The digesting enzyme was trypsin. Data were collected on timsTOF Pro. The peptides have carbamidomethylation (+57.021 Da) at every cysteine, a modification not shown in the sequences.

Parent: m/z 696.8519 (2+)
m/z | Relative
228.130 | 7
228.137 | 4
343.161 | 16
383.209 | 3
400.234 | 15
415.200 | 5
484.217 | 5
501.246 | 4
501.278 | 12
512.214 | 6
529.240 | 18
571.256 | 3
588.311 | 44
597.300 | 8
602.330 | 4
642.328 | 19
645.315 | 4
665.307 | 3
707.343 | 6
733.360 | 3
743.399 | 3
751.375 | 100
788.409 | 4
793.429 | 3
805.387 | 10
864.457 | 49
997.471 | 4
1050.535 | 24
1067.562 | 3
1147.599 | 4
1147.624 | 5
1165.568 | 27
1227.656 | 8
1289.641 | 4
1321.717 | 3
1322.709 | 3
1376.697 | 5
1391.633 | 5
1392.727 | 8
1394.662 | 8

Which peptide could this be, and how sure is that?
NLDWLYSTPAGR
Certainty: very strong

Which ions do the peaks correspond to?
228.137 → b2+
343.161 → b3+
400.234 → y4+
415.200 → internal LDW
501.246 → a4+
501.278 → y5+
512.214 → b4-NH3+
529.240 → b4+
588.311 → y6+
642.328 → b5+
733.360 → y7-H2O+
751.375 → y7+
805.387 → b6+
864.457 → y8+
1050.535 → y9+
1165.568 → y10+